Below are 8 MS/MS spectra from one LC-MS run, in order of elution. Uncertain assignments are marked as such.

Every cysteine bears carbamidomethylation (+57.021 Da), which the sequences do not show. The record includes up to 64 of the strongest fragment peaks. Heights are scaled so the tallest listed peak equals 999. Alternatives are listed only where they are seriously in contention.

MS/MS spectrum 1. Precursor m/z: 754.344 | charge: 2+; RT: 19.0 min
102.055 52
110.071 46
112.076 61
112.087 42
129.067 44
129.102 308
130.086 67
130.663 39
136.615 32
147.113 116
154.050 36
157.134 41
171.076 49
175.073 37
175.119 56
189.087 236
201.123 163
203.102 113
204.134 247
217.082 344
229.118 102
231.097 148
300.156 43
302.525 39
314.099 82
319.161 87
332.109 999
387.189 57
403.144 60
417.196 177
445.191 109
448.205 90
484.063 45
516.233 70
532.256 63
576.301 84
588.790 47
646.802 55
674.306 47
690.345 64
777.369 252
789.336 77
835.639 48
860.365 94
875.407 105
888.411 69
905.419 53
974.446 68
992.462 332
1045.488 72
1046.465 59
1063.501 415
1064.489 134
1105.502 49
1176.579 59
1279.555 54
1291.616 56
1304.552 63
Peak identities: [(147.113, "y1"), (204.134, "y2"), (319.161, "y3"), (448.205, "y4"), (576.301, "y5"), (690.345, "y6"), (777.369, "y7"), (905.419, "y8"), (992.462, "y9"), (1063.501, "y10"), (532.256, "y10 2+"), (1176.579, "y11"), (588.790, "y11 2+"), (1291.616, "y12"), (217.082, "b2"), (332.109, "b3"), (445.191, "b4"), (516.233, "b5"), (1304.552, "b12"), (129.102, "y1-H2O"), (130.086, "y1-NH3"), (888.411, "y8-NH3"), (974.446, "y9-H2O"), (1045.488, "y10-H2O"), (1046.465, "y10-NH3"), (314.099, "b3-H2O"), (189.087, "a2"), (417.196, "a4"), (201.123, "DI-CO internal"), (229.118, "DI internal"), (300.156, "DIA internal"), (387.189, "DIAS internal"), (102.055, "imm. E")]
Matches:
1) SEDIASQSNKEN(deam)GK, 0.99
Bonds covered: 12 of 13
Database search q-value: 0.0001
Protein match: Zinc finger CCCH domain-containing protein 7A (ZC3H7A, Q8IWR0)
Order taken from the database: S1-E2

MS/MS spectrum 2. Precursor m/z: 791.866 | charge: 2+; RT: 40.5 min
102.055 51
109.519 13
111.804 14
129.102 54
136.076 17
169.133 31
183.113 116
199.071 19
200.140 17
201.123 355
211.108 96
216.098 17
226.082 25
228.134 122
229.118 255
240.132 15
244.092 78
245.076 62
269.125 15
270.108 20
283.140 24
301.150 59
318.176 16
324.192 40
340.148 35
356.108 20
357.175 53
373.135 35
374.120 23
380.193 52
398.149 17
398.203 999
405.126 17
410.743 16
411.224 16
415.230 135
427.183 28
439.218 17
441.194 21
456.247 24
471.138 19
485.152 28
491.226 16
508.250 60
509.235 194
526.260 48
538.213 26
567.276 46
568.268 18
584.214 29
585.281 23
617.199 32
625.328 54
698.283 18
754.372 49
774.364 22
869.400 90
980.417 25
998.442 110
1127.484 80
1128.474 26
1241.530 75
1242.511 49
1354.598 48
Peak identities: none
Matches: no confident match

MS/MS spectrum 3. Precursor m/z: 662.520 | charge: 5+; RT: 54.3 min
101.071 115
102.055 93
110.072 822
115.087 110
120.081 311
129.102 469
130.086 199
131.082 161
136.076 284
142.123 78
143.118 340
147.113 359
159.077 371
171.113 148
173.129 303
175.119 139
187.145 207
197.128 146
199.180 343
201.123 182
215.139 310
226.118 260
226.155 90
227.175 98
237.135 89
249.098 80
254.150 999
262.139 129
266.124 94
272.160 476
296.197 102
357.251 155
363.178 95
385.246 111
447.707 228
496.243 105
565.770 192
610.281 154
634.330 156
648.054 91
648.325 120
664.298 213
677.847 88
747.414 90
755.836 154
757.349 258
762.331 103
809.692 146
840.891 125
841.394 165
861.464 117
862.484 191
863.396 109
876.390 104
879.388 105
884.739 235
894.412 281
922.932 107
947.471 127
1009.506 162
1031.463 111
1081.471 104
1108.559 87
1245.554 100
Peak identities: [(147.113, "y1"), (262.139, "y2"), (496.243, "y4"), (610.281, "y5"), (757.349, "y6"), (894.412, "y7"), (447.707, "y7 2+"), (1031.463, "y8"), (565.770, "y9 2+"), (1245.554, "y10"), (755.836, "y12 2+"), (840.891, "y14 2+"), (664.298, "y16 3+"), (1081.471, "y18 2+"), (809.692, "y20 3+"), (884.739, "y22 3+"), (159.077, "b2"), (272.160, "b3"), (385.246, "b4"), (129.102, "y1-H2O"), (130.086, "y1-NH3"), (876.390, "y7-H2O"), (254.150, "b3-H2O"), (131.082, "a2"), (357.251, "a4"), (143.118, "GL-CO internal"), (171.113, "GL internal"), (173.129, "SL-CO internal"), (187.145, "LT-CO internal"), (197.128, "LT-H2O internal"), (199.180, "LL-CO internal"), (201.123, "SL internal"), (215.139, "LT internal"), (226.118, "PQ internal"), (227.175, "LL internal"), (237.135, "VH internal"), (266.124, "QH internal"), (363.178, "PQH internal"), (101.071, "imm. Q"), (110.072, "imm. H"), (120.081, "imm. F"), (136.076, "imm. Y"), (841.394, "y14 2+ iso1")]
Matches:
1) ASLLTGLPQHQNGM(ox)YGLHQDVHHFNSFDK via the M+1 peak, 0.90
Bonds covered: 18 of 28
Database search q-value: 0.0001
Protein match: N-sulphoglucosamine sulphohydrolase (SGSH, P51688)
Order taken from the database: A1-S2, T5-L7, P8-Q9, H10-Q11, N12-G13, M14-Y15, G16-L17, H18-Q19, S26-F27

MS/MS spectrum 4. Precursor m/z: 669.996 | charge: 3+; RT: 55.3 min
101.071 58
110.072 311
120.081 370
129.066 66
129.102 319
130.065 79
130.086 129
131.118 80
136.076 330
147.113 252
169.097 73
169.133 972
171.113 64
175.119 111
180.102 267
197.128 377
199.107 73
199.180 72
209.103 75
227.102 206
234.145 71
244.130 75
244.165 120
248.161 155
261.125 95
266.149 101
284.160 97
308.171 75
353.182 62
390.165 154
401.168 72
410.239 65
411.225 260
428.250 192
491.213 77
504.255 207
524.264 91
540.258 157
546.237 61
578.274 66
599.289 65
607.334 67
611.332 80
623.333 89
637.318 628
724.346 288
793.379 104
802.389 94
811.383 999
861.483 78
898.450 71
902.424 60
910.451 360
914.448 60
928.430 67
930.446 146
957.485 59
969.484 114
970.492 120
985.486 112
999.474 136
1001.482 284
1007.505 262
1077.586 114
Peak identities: [(147.113, "y1"), (248.161, "y2"), (411.225, "y3"), (637.318, "y5"), (724.346, "y6"), (811.383, "y7"), (910.451, "y8"), (1007.505, "y9"), (504.255, "y9 2+"), (540.258, "b4"), (802.389, "b6"), (930.446, "b8"), (1001.482, "b9"), (129.102, "y1-H2O"), (130.086, "y1-NH3"), (793.379, "y7-H2O"), (101.071, "AG-CO internal"), (129.066, "AG internal"), (169.097, "AP internal"), (169.133, "PV-CO internal"), (197.128, "PV internal"), (199.107, "PE-CO internal"), (209.103, "AH internal"), (227.102, "PE internal"), (266.149, "PVS-H2O internal"), (284.160, "PVS internal"), (308.171, "AHV internal"), (390.165, "PEY internal"), (401.168, "SSPE internal"), (491.213, "PEYT internal"), (110.072, "imm. H"), (136.076, "imm. Y")]
Matches:
1) LW(diox)AHVYAGAPVSSPEYTK, 0.60

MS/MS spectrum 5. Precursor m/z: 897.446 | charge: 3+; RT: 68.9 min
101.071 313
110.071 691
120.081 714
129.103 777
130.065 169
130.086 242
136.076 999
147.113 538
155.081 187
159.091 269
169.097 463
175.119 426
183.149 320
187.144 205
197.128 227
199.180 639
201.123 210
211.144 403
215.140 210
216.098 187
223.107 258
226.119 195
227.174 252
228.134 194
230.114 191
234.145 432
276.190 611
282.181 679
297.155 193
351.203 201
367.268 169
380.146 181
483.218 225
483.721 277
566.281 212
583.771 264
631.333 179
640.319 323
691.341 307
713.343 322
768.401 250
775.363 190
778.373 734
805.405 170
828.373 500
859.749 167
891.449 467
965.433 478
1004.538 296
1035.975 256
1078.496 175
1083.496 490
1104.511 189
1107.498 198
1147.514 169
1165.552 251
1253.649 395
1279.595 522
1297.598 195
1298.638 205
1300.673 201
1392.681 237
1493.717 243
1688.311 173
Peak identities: [(147.113, "y1"), (234.145, "y2"), (566.281, "y6"), (713.343, "y7"), (828.373, "y8"), (965.433, "y9"), (483.218, "y9 2+"), (1078.496, "y10"), (1165.552, "y11"), (1279.595, "y12"), (1392.681, "y13"), (1493.717, "y14"), (1035.975, "y19 2+"), (1104.511, "y20 2+"), (211.144, "b2"), (282.181, "b3"), (1083.496, "b10"), (129.103, "y1-H2O"), (130.086, "y1-NH3"), (640.319, "b12-H2O 2+"), (183.149, "a2"), (169.097, "PA internal"), (187.144, "IT-CO internal"), (197.128, "IT-H2O internal"), (201.123, "LS internal"), (215.140, "IT internal"), (228.134, "IN internal"), (110.071, "imm. H"), (120.081, "imm. F"), (136.076, "imm. Y"), (483.721, "y9 2+ iso1")]
Matches:
1) IPALSHGDYEITINSLHDFGSSTSK via the M+1 peak, 0.99
Bonds covered: 16 of 24
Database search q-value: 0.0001
Protein match: Leukemia inhibitory factor receptor (LIFR, P42702)
Order taken from the database: I1-P2, L4-S5, G7-E10, G20-T23

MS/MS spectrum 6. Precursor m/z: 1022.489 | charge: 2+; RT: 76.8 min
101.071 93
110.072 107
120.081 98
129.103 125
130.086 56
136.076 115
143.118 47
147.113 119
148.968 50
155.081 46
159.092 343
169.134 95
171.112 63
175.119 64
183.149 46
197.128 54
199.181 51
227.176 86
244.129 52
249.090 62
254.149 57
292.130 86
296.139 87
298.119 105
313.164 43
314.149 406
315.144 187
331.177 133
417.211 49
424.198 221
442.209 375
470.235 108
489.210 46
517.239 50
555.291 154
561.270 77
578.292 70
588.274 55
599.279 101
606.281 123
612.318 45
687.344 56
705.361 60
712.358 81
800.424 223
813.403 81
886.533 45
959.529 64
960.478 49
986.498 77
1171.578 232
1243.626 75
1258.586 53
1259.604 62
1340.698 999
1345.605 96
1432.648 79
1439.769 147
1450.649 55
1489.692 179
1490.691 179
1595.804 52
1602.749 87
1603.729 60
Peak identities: [(147.113, "y1"), (470.235, "y4"), (599.279, "y5"), (712.358, "y6"), (813.403, "y7"), (960.478, "y8"), (1171.578, "y10"), (1258.586, "y11"), (1432.648, "y13"), (1489.692, "y14"), (1602.749, "y15"), (314.149, "b2"), (442.209, "b3"), (555.291, "b4"), (612.318, "b5"), (129.103, "y1-H2O"), (130.086, "y1-NH3"), (296.139, "b2-H2O"), (424.198, "b3-H2O"), (143.118, "LG-CO internal"), (171.112, "LG internal"), (315.144, "WQ internal"), (101.071, "imm. Q"), (110.072, "imm. H"), (120.081, "imm. F"), (159.092, "imm. W"), (1490.691, "y14 iso1")]
Matches:
1) (fo)-VWQLGSSSPNFTLEGHEK, 0.85
Bonds covered: 12 of 17
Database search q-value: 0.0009
Protein match: Coatomer subunit beta' (COPB2, P35606)
Order taken from the database: V1-W2, P9-N10, G15-E17

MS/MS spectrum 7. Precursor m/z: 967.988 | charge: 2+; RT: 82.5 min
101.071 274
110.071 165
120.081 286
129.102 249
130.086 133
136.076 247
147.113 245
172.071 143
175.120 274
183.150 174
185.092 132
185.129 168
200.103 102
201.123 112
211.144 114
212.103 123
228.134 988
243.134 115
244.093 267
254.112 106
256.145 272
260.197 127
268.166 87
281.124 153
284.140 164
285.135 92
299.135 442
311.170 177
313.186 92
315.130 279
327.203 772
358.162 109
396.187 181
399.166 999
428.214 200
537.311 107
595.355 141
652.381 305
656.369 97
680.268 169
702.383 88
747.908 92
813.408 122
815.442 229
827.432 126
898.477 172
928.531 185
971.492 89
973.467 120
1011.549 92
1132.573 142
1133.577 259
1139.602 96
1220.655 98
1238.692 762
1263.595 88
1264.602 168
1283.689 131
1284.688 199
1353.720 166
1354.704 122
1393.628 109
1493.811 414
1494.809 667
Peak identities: [(147.113, "y1"), (595.355, "y5"), (652.381, "y6"), (815.442, "y7"), (928.531, "y8"), (1238.692, "y11"), (1353.720, "y12"), (185.092, "b2"), (299.135, "b3"), (396.187, "b4"), (129.102, "y1-H2O"), (130.086, "y1-NH3"), (281.124, "b3-H2O"), (680.268, "b6-NH3"), (268.166, "GPL internal"), (311.170, "PNV internal"), (327.203, "NVL internal"), (399.166, "PWD internal"), (110.071, "imm. H"), (136.076, "imm. Y")]
Matches:
1) (fo)-VGNPWDPNVLYGPLHTK, 0.85
Bonds covered: 10 of 16
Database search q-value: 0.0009
Protein match: Alpha-aminoadipic semialdehyde dehydrogenase (ALDH7A1, P49419)
Order taken from the database: V1-G2, P7-V9, P13-T16

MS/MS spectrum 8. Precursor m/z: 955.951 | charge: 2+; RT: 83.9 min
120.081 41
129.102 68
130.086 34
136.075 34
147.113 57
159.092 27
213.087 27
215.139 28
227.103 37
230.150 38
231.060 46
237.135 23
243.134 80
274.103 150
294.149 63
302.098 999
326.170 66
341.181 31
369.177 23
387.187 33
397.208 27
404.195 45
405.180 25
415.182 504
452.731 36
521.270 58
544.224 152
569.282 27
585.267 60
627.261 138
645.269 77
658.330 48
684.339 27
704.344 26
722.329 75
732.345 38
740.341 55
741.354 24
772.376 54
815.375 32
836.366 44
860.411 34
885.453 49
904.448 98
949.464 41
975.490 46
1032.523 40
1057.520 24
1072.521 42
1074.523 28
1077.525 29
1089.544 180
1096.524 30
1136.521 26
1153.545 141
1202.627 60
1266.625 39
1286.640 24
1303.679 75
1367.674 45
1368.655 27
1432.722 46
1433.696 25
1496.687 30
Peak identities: [(147.113, "y1"), (294.149, "y2"), (585.267, "y4"), (722.329, "y5"), (836.366, "y6"), (949.464, "y7"), (1096.524, "y8"), (1153.545, "y9"), (1266.625, "y10"), (1367.674, "y11"), (684.339, "y11 2+"), (231.060, "b2"), (302.098, "b3"), (415.182, "b4"), (544.224, "b5"), (645.269, "b6"), (815.375, "b8"), (129.102, "y1-H2O"), (130.086, "y1-NH3"), (230.150, "y2-CH4SO"), (404.195, "y3-H2O"), (405.180, "y3-NH3"), (521.270, "y4-CH4SO"), (658.330, "y5-CH4SO"), (772.376, "y6-CH4SO"), (885.453, "y7-CH4SO"), (1032.523, "y8-CH4SO"), (1089.544, "y9-CH4SO"), (1136.521, "y9-NH3"), (1202.627, "y10-CH4SO"), (1303.679, "y11-CH4SO"), (1432.722, "y12-CH4SO"), (627.261, "b6-H2O"), (740.341, "b7-H2O"), (1057.520, "b10-H2O"), (274.103, "a3"), (387.187, "a4"), (215.139, "TL internal"), (243.134, "LE internal"), (120.081, "imm. F"), (136.075, "imm. Y")]
Matches:
1) (fo)-SDALETLGFLNHYQM(ox)K, 0.90
Bonds covered: 13 of 15
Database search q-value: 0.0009
Protein match: Heterogeneous nuclear ribonucleoprotein L (HNRNPL, P14866)
Order taken from the database: S1-D2, Y13-Q14

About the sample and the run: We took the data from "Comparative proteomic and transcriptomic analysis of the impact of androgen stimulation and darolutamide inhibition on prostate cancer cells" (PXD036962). The sample was sourced from Homo sapiens. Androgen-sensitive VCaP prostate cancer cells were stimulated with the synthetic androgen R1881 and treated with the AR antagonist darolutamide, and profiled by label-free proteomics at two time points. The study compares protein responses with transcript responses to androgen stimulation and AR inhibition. Sample conditions: strain: VCaP; material: prostate cancer cell line. Proteins were digested with trypsin. The spectra come from Q Exactive Plus, and fragmentation was by HCD.